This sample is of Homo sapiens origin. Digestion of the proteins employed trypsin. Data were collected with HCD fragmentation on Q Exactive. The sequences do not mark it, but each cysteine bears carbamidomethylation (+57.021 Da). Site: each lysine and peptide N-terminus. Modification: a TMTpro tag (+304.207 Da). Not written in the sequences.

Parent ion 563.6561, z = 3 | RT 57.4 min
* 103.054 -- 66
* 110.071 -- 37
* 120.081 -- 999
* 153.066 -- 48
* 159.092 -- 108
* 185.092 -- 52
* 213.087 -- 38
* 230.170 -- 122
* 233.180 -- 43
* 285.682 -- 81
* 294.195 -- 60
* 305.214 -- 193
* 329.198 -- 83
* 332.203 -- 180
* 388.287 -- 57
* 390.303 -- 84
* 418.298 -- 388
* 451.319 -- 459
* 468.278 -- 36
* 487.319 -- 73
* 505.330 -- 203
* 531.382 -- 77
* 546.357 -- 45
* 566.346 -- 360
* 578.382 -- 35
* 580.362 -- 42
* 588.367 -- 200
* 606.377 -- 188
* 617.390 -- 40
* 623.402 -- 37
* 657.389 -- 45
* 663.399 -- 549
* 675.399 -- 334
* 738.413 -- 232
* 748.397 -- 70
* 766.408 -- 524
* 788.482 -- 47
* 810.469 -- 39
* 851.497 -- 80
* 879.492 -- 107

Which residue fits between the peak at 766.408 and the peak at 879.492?
The distance between the peaks is 113.084, which fits the residue mass of leucine or isoleucine (L/I), 113.084.

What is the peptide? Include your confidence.
LSTCIFPDK (99%)

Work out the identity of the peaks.
120.081 is F immonium, 663.399 is y3, 766.408 is b4, 451.319 is y1, 418.298 is b1, 566.346 is y2, 738.413 is a4, 505.330 is b2, 588.367 is b3-18, 305.214 is whole tag, 606.377 is b3, 332.203 is y3^2, 879.492 is b5, 390.303 is a1, 851.497 is a5, 487.319 is b2-18, 748.397 is b4-18, 185.092 is internal PD-28, 810.469 is y4, 213.087 is internal PD, 578.382 is a3

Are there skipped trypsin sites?
No missed cleavages.

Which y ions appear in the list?
y1, y2, y3 and y4.